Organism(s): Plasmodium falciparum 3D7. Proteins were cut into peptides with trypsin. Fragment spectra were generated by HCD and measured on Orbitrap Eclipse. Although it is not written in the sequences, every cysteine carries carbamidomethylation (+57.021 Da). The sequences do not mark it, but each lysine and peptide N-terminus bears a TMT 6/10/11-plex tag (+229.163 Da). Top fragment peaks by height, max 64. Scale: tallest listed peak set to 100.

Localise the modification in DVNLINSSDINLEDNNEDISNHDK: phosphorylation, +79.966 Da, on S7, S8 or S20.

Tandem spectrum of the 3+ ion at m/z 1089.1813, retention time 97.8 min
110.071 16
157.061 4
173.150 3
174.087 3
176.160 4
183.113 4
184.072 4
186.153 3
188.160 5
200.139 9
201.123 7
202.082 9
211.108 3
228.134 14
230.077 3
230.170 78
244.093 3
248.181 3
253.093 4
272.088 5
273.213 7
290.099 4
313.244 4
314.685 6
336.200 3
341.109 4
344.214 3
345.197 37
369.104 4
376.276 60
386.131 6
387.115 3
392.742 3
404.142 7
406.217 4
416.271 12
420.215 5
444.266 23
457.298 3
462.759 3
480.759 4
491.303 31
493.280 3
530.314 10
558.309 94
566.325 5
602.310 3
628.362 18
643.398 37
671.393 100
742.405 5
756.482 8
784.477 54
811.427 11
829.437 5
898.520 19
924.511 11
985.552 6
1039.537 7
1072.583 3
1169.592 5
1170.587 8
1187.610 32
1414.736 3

b8 at 1072.583, b9 at 1187.610 and b11 at 1414.736 can be explained by S20 but not by S8. b7 at 985.552, b8 at 1072.583 and b9 at 1187.610 can be matched with the modification on S20, but not with it on S7. The site is S20, that is, DVNLINSSDINLEDNNEDIS[Phospho]NHDK.

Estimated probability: 99%
Assignments: {"376.276": "y1", "491.303": "y2", "628.362": "y3", "314.685": "y3++", "742.405": "y4", "345.197": "b1", "444.266": "b2", "558.309": "b3", "671.393": "b4", "784.477": "b5", "898.520": "b6", "985.552": "b7", "1072.583": "b8", "1187.610": "b9", "1414.736": "b11", "811.427": "y5-H3PO4", "406.217": "y5-H3PO4++", "924.511": "y6-H3PO4", "462.759": "y6-H3PO4++", "1039.537": "y7-H3PO4", "1169.592": "b9-H2O", "1170.587": "b9-NH3", "416.271": "a2", "530.314": "a3", "643.398": "a4", "756.482": "a5", "174.087": "internal NS-CO", "184.072": "internal NS-H2O", "200.139": "internal NL-CO", "202.082": "internal NS", "228.134": "internal NL", "230.077": "internal DN", "244.093": "internal NE", "253.093": "internal HD", "272.088": "internal SSD-H2O", "290.099": "internal SSD", "404.142": "internal NSSD", "110.071": "Imm-H", "230.170": "tag ion"}